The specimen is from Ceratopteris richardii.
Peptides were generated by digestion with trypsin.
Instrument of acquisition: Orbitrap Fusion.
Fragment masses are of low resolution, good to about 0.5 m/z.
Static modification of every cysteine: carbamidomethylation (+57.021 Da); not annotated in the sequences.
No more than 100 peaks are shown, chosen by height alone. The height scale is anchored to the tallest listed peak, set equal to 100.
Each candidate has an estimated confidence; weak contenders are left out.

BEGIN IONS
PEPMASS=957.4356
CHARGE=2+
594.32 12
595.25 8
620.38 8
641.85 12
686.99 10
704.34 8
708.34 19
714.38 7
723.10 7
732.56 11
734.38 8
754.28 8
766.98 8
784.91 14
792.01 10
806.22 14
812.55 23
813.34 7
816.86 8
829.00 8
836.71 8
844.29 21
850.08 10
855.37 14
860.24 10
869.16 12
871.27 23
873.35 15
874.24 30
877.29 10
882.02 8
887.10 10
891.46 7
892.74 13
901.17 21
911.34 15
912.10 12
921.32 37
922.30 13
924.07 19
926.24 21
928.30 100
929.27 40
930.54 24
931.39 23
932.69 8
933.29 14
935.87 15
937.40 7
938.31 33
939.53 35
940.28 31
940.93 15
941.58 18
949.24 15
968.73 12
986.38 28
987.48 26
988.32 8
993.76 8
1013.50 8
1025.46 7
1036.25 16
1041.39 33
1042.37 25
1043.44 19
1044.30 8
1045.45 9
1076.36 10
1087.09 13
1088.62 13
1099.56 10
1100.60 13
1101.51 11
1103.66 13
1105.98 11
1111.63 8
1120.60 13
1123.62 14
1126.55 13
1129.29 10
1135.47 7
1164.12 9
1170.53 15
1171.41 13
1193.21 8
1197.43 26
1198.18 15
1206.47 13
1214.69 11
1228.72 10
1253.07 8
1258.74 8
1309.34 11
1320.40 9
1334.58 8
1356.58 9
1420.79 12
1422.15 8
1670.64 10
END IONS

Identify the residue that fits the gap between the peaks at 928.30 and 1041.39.
The gap is 113.09, which matches leucine or isoleucine (L/I), residue mass 113.08.

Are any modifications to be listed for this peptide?
Yes - oxidation on M13.

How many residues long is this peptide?
It has 16 residues.

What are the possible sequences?
LLESDWEIGYNAM(+15.99)NDK
P(correct): 0.99

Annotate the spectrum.
928.30 (y(8)); 929.27 (y(8) iso1); 1041.39 (y(9)); 986.38 (b(8)); 1042.37 (y(9) iso1); 871.27 (y(7)); 844.29 (y(14)^2); 708.34 (y(6)); 1170.53 (y(10)); 873.35 (b(7)); 855.37 (b(7)-H2O); 1206.47 (b(10)); 1171.41 (y(10) iso1); 594.32 (y(5)); 1670.64 (y(14)-NH3); 1356.58 (y(11)); 1025.46 (b(9)-H2O)

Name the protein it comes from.
RuBisCO large subunit-binding protein subunit alpha (KP509_10G077900, A0A8T2U0W5), residues 530 to 545.

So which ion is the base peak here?
The ion observed at m/z 928.30 is y(8). It represents the last 8 residues (GYNAMNDK), charge 1+.

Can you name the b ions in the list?
b7, b8 and b10.

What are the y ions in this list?
y5, y6, y7, y8, y9, y10, y11 and y14.